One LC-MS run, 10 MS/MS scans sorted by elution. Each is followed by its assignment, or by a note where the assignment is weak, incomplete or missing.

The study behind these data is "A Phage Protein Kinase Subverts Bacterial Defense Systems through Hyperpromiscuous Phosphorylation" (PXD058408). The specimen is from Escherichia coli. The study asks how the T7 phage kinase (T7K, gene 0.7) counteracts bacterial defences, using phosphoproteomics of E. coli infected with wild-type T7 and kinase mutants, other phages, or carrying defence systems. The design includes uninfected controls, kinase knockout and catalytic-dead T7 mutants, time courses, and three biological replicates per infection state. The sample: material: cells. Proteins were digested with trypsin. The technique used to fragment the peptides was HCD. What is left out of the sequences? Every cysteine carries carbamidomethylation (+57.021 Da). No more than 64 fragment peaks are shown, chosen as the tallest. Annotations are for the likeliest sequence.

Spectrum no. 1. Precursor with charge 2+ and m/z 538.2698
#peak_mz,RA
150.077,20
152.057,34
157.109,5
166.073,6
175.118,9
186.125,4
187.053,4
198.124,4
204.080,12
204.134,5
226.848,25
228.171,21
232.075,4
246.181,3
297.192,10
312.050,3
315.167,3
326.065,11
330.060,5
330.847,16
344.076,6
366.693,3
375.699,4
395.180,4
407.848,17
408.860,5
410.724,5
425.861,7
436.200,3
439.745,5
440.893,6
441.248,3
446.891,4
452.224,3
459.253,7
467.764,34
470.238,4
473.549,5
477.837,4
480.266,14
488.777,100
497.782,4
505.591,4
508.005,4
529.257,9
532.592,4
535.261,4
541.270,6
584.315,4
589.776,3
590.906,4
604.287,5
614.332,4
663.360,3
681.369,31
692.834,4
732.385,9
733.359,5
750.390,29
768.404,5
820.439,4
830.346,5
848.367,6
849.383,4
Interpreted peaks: nothing assigned
Call: unassigned

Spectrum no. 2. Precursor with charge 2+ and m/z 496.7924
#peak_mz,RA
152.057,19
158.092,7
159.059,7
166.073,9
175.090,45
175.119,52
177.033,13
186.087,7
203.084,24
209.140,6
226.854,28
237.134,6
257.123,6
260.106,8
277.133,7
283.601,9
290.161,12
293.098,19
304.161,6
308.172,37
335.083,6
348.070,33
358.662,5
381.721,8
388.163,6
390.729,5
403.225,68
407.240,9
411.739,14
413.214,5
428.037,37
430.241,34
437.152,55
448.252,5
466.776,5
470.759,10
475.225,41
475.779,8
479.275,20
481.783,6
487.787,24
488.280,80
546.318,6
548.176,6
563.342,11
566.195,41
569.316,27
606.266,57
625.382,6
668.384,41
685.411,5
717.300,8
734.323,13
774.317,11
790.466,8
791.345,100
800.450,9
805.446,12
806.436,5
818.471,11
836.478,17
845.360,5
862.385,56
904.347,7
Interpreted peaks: nothing assigned
Call: no reliable match
A peptide near this m/z would explain some peaks: MAGQMGNER, charge 2, m/z 497.21; its peaks: y1 175.119, b2 203.084, b3 260.106, y2 304.161, b4 388.163, y4 475.225, y5 606.266, y6 734.323, y7 791.345, y8 862.385

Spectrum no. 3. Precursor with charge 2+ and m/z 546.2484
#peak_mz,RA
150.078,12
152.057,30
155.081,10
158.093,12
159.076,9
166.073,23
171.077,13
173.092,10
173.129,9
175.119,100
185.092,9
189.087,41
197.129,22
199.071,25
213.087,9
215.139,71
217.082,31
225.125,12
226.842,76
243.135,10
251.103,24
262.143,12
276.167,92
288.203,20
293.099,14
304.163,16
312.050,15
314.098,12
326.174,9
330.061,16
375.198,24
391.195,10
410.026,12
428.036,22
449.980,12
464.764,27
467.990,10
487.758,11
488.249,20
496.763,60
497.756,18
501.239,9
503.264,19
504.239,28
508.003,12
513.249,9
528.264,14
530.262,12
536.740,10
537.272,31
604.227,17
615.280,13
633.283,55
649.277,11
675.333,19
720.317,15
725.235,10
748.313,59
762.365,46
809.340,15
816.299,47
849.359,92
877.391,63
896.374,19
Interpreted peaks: y1-NH3 158.093, y1 175.119, a2 215.139, b2-H2O 225.125, b2 243.135, y3 391.195, y5 649.277, y6 720.317, y7 849.359
Call: ELEAEEESR, 35%; or EELAEEESR, 15%
These differ by one swap of neighbours.

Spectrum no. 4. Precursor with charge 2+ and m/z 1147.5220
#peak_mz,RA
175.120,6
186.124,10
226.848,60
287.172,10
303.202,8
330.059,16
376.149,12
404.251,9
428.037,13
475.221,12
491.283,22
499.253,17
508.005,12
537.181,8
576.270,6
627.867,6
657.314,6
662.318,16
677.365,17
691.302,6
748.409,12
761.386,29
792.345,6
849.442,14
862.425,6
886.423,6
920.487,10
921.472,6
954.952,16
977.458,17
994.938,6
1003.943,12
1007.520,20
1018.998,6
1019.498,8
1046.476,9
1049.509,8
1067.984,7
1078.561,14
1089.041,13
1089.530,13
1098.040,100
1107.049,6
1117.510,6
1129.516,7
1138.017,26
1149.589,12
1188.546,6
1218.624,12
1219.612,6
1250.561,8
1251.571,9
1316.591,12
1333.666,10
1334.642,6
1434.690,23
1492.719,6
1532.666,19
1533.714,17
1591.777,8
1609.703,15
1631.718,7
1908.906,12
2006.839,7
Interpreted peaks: nothing assigned
Call: unassigned

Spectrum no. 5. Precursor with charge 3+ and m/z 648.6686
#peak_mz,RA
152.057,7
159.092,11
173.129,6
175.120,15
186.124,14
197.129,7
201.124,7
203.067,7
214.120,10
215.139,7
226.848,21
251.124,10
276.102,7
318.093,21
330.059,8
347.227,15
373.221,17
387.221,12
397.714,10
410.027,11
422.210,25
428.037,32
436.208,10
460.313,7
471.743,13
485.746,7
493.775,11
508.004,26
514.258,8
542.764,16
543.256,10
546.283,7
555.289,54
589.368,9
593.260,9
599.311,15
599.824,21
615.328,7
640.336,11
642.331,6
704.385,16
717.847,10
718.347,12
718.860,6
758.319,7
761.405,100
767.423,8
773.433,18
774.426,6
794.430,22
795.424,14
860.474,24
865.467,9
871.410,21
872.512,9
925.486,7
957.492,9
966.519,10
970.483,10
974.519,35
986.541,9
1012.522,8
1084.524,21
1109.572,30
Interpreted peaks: y3 347.227, b7-H3PO4++ 387.221, b7++ 436.208, y4 460.313, b8++ 485.746, b9-H3PO4++ 493.775, b9++ 542.764, y6 704.385, b6 758.319, y7 761.405, b7-H3PO4 773.433, y8 860.474, b7 871.410, y9-NH3 957.492, b8 970.483, y9 974.519, b9-H3PO4 986.541, b9 1084.524
Call: VKHPS(+79.97)EIVNVGDEITVK, 99%
Calculated monoisotopic mass: 1942.9765 Da; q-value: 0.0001

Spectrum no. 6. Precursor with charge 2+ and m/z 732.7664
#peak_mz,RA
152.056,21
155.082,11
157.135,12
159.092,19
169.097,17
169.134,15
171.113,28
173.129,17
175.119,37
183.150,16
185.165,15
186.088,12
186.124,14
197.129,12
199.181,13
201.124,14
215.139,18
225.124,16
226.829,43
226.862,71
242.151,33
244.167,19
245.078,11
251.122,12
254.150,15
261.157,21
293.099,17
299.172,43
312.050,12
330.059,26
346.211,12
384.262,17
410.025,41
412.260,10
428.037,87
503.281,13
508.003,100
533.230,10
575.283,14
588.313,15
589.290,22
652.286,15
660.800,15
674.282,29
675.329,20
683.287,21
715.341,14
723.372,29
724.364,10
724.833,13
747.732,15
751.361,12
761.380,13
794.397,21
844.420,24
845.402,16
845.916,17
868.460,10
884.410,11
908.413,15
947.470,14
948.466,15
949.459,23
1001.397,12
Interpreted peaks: nothing assigned
Call: unassigned

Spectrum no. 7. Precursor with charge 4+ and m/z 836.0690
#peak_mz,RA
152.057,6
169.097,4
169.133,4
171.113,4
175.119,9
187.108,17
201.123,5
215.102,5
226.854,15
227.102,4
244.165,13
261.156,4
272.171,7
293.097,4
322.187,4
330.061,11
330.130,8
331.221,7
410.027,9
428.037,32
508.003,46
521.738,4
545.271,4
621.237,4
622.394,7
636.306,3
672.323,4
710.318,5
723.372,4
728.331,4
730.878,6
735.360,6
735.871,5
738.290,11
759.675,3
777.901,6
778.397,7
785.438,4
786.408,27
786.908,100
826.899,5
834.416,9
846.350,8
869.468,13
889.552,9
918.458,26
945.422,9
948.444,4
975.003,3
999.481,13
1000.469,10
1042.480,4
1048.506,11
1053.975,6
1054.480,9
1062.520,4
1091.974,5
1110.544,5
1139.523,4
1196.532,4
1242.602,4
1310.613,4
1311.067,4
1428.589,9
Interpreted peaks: nothing assigned
Call: none found

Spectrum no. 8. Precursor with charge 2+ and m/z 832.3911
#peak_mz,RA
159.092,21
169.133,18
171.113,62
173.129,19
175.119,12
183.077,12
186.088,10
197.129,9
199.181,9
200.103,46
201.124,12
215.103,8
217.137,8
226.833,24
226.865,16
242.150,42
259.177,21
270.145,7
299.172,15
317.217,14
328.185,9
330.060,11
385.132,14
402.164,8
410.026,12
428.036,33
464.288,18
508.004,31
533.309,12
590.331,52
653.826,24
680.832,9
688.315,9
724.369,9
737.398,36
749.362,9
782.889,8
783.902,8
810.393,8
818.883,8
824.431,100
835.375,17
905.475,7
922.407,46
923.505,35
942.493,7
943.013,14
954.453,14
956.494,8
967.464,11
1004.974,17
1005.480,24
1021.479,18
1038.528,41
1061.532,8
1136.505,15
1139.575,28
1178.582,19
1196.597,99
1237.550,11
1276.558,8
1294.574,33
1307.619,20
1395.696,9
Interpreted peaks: b2 171.113, int(QG) 186.088, int(AQ) 200.103, int(DV) 215.103, b3 242.150, y3 317.217, int(QGTD) 402.164, y4 464.288, y5-H3PO4 533.309, y6-H3PO4 590.331, b8-H2O 724.369, y7-H3PO4 737.398, y8-H3PO4 824.431, y7 835.375, y8 922.407, y9-H3PO4 923.505, y9 1021.479, y10-H3PO4 1038.528, y10 1136.505, y11-H3PO4 1139.575, y12-H3PO4 1196.597, y11 1237.550, y12-H2O 1276.558, y12 1294.574, y14-H3PO4 1395.696
Call: GLAQGTDVSFGS(+79.97)FGLK, 99%
Calculated monoisotopic mass: 1662.7655 Da; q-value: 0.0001

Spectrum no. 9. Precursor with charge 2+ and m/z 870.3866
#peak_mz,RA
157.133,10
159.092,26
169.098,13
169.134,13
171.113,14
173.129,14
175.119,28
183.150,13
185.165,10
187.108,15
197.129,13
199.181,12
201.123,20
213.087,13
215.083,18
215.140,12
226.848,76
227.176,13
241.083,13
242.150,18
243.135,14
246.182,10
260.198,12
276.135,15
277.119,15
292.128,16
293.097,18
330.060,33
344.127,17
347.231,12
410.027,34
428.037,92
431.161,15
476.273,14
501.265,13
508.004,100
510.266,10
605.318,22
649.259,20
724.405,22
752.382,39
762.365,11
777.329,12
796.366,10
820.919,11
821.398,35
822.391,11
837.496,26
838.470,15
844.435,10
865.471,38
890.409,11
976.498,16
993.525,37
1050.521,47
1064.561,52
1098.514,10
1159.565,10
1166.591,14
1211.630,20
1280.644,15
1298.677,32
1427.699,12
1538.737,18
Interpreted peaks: b2-H3PO4 215.083, y2 260.198, b3-H3PO4 344.127, y3 347.231, b4-H3PO4 431.161, y4 476.273, y5 605.318, b6-H3PO4 649.259, y6 752.382, b7-H3PO4 777.329, y13-NH3++ 796.366, parent-H3PO4++ 821.398, y7 865.471, b8-H3PO4 890.409, y8-NH3 976.498, y8 993.525, y9 1064.561, y10 1211.630, y11-H2O 1280.644, y11 1298.677, y12 1427.699
Call: MT(+79.97)ESFAQLFEESLK, 95%
Calculated monoisotopic mass: 1738.7525 Da; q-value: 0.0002

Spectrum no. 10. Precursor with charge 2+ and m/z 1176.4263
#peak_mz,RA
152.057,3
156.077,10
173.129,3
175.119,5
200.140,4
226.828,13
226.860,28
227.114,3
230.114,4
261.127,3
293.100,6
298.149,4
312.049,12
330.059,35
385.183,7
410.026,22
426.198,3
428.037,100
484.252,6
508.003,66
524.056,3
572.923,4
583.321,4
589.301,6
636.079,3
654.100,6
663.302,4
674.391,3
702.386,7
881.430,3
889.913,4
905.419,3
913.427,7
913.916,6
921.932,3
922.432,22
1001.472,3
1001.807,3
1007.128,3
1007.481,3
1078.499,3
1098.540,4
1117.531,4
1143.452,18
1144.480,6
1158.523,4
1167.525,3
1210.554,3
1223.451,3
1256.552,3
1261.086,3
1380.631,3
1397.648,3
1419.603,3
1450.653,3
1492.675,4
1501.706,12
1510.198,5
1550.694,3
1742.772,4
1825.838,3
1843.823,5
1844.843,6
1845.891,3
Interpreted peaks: nothing assigned
Call: not identified